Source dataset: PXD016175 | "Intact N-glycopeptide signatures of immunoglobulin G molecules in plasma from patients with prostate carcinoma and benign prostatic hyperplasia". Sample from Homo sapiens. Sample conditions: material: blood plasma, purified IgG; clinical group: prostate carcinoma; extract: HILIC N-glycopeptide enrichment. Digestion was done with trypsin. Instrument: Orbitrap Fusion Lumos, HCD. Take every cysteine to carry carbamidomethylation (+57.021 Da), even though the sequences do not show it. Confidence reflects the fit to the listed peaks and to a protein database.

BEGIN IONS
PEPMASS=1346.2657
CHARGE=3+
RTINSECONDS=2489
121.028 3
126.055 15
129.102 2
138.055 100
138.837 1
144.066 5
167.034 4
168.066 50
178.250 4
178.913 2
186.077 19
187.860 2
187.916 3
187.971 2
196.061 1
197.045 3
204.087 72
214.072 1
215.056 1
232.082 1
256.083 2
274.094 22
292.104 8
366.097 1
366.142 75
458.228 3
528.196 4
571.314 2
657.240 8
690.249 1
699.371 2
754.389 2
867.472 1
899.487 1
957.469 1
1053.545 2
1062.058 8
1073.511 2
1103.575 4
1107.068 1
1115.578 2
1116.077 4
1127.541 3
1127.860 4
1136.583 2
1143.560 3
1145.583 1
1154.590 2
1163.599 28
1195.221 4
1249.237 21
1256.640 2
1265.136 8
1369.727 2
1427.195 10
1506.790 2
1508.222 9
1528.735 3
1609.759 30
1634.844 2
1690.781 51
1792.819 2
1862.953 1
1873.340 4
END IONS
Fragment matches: {"754.389": "y6", "867.472": "y7", "458.228": "b4", "571.314": "b5", "699.371": "b6", "899.487": "b8", "1143.560": "b10", "1256.640": "b11", "1369.727": "b12", "1506.790": "b13", "1634.844": "b14", "1862.953": "b16", "129.102": "y1-18", "138.055": "HexNAc fragment", "144.066": "HexNAc fragment", "168.066": "HexNAc-2H2O", "186.077": "HexNAc-H2O", "204.087": "HexNAc", "274.094": "NeuAc-H2O", "292.104": "NeuAc", "366.142": "HexHexNAc", "528.196": "Hex2HexNAc", "657.240": "HexHexNAcNeuAc", "1062.058": "Y0^2+", "1163.599": "Y1^2+", "1265.136": "Y2^2+", "1427.195": "Y4^2+", "1508.222": "Y5^2+"}
Assignment: VDKDLQSLEDILHQVEN[+1913.6770]K (very likely)
PTMs: an N-glycan of composition HexNAc4Hex5NeuAc1 on N17 | Formula: C164H270N30O86 | Calculated mass: 4035.7676 Da | Matched intensity: 70% | Backbone bonds with an ion: 10 of 17 | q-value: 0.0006 | Precursor neutral mass: 4035.775 Da | Order not shown by the fragments: V1-D4, S7-L8, E9-D10, V15-E16, N17-K18